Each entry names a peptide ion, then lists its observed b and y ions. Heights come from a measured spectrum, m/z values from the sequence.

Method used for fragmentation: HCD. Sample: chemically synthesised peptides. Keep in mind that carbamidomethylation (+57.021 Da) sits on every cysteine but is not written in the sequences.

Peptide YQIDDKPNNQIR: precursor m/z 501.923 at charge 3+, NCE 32
- 741.400,"100" y6
- 606.820,"37" y10(2+)
- 550.278,"27" y9(2+)
- 292.129,"22" b2
- 492.765,"21" y8(2+)
- 435.251,"14" y7(2+)
- 371.204,"8" y6(2+)
- 644.347,"7" y5
- 175.119,"6" y1
- 869.495,"4" y7
- 1099.549,"4" y9
- 530.305,"4" y4
- 288.203,"4" y2
- 984.522,"4" y8
- 670.849,"3" y11(2+)
- 416.262,"2" y3
- 405.213,"1" b3

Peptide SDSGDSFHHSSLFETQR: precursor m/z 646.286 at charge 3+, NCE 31
- 867.895,"100" y15(2+)
- 203.066,"64" b2
- 824.379,"46" y14(2+)
- 967.484,"38" y8
- 680.336,"35" y5
- 1104.543,"31" y9
- 738.355,"29" y12(2+)
- 621.305,"26" y10(2+)
- 533.268,"23" y4
- 880.452,"21" y7
- 795.868,"20" y13(2+)
- 404.225,"18" y3
- 793.420,"14" y6
- 925.409,"14" y16(2+)
- 552.775,"12" y9(2+)
- 290.098,"8" b3
- 175.119,"8" y1
- 694.839,"5" y11(2+)
- 572.718,"4" b11(2+)
- 1241.602,"4" y10
- 529.202,"3" b10(2+)
- 347.120,"3" b4
- 303.178,"3" y2
- 629.260,"3" b12(2+)
- 485.686,"2" b9(2+)
- 462.147,"2" b5
- 340.672,"2" y5(2+)
- 833.306,"1" b8

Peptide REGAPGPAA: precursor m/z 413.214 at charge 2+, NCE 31
- 568.284,"100" b6
- 414.210,"15" b4
- 540.278,"8" y7
- 258.145,"7" y3
- 412.219,"4" y5
- 736.374,"3" b8
- 284.646,"2" b6(2+)
- 343.172,"1" b3
- 315.166,"1" y4
- 333.172,"1" b7(2+)
- 511.262,"1" b5
- 256.135,"1" b5(2+)
- 161.092,"1" y2
- 368.690,"1" b8(2+)
- 286.151,"1" b2
- 665.337,"1" b7

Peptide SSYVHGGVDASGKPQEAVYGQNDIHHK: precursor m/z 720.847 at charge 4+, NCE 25
- 815.395,"100" y23(3+)
- 818.397,"82" y14(2+)
- 885.426,"71" b18(2+)
- 769.709,"54" y22(3+)
- 556.268,"45" y9(2+)
- 835.892,"43" b17(2+)
- 660.329,"38" y18(3+)
- 948.465,"32" y8
- 574.262,"25" b5
- 338.135,"25" b3
- 474.736,"24" y8(2+)
- 902.400,"23" b9
- 1111.528,"23" y9
- 763.385,"22" y6
- 866.405,"20" b25(3+)
- 284.172,"16" y2
- 437.203,"16" b4
- 848.418,"16" y24(3+)
- 545.934,"15" y14(3+)
- 147.113,"15" y1
- 800.374,"15" b16(2+)
- 750.701,"14" y21(3+)
- 966.958,"14" b19(2+)
- 1117.491,"13" b12
- 995.469,"13" b20(2+)
- 421.231,"12" y3
- 649.342,"12" y5
- 1060.469,"11" b11
- 623.297,"11" b13(2+)
- 891.443,"11" y7
- 267.661,"9" y4(2+)
- 787.373,"7" b8
- 175.071,"7" b2
- 557.597,"6" b17(3+)
- 973.437,"6" b10
- 534.315,"6" y4
- 1245.586,"6" b13
- 631.283,"6" b6
- 382.196,"6" y6(2+)
- 769.871,"6" y13(2+)
- 590.620,"6" b18(3+)
- 533.918,"6" b16(3+)
- 641.320,"5" y11(2+)
- 325.174,"5" y5(2+)
- 451.704,"4" b9(2+)

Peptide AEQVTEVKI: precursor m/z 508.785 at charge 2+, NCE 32
- 260.197,"100" y2
- 201.087,"94" b2
- 589.356,"89" y5
- 329.146,"78" b3
- 688.424,"75" y6
- 816.483,"61" y7
- 359.265,"35" y3
- 488.308,"20" y4
- 132.102,"18" y1
- 658.304,"10" b6
- 428.214,"10" b4

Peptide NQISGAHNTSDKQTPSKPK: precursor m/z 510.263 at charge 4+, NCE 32
- 561.620,"100" y16(3+)
- 556.345,"53" y5
- 599.315,"38" y17(3+)
- 243.109,"32" b2
- 532.609,"25" y15(3+)
- 657.393,"25" y6
- 244.166,"18" y2
- 841.926,"15" y16(2+)
- 734.381,"11" y13(2+)
- 665.852,"10" y12(2+)
- 278.676,"10" y5(2+)
- 798.410,"8" y15(2+)
- 608.830,"7" y11(2+)
- 785.452,"7" y7
- 329.200,"6" y6(2+)
- 457.277,"5" y8(2+)
- 147.113,"3" y1

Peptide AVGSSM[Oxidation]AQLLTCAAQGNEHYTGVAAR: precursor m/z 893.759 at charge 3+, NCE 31
- 853.389,"100" y16(2+)
- 909.931,"82" y17(2+)
- 966.473,"56" y18(2+)
- 1174.560,"44" y11
- 802.865,"41" y15(2+)
- 574.331,"34" y6
- 737.394,"34" y7
- 171.113,"32" b2
- 1066.021,"31" y20(2+)
- 1030.503,"30" y19(2+)
- 874.453,"29" y8
- 317.193,"28" y3
- 722.850,"24" y14(2+)
- 687.331,"23" y13(2+)
- 473.283,"21" y5
- 1373.656,"20" y13
- 587.784,"18" y11(2+)
- 175.119,"18" y1
- 1302.619,"17" y12
- 228.134,"15" b3
- 1255.082,"12" y24(2+)
- 861.413,"12" b9
- 1003.496,"11" y9
- 748.329,"11" b8
- 315.166,"10" b4
- 651.813,"10" y12(2+)
- 1117.538,"10" y10
- 1444.693,"10" y14
- 1705.771,"9" y16
- 246.156,"9" y2
- 1183.055,"8" y22(2+)
- 1139.539,"8" y21(2+)
- 437.730,"8" y8(2+)
- 620.271,"7" b7
- 1604.723,"7" y15
- 549.234,"6" b6
- 416.262,"5" y4
- 1226.571,"4" y23(2+)
- 402.198,"3" b5
- 502.251,"3" y9(2+)
- 974.498,"3" b10
- 1132.507,"3" b22(2+)
- 559.273,"3" y10(2+)

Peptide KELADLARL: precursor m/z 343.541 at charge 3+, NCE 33
- 359.240,"100" y3
- 132.102,"53" y1
- 288.203,"33" y2
- 472.324,"30" y4
- 371.229,"28" b3
- 557.293,"19" b5
- 258.145,"16" b2
- 587.351,"15" y5
- 442.266,"11" b4